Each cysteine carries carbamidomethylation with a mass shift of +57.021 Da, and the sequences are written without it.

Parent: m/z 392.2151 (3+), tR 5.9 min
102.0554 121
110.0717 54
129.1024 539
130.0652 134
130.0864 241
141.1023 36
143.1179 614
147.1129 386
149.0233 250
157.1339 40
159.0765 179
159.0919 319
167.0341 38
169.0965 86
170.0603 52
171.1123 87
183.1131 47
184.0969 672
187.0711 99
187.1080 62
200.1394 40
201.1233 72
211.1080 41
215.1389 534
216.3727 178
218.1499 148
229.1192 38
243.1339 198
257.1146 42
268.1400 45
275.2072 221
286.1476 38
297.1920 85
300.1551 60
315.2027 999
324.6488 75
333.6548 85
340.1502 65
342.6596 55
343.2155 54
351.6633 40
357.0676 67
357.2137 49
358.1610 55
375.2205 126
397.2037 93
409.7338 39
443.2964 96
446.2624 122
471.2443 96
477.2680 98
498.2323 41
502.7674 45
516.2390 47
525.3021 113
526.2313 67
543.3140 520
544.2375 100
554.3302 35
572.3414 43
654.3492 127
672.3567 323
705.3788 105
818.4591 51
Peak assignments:
mz,ion
147.1129,y1
275.2072,y2
477.2680,y4
705.3788,y5
818.4591,y6
409.7338,y6++
502.7674,y8++
171.1123,b2
129.1024,y1-H2O
130.0864,y1-NH3
187.1080,y3-NH3++
143.1179,a2
300.1551,internal DAL
Potential peptides:
#1 AVDALK[+100.0160]SDKK (leaning)
#2 AVDALKSDK[+100.0160]K (doubtful)
These differ only in where the modification sits.
Measured neutral mass: 1173.623 Da

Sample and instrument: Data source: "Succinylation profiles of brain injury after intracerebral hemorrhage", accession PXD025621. The origin of the sample is Mus musculus. Recorded for this sample: strain: C57BL/6; material: brain tissue; treatment: sham (saline injection); time: 3 days after surgery; extract: succinyllysine-enriched peptides. Proteolytic enzyme: trypsin. Instrument and fragmentation method: Q Exactive HF, HCD.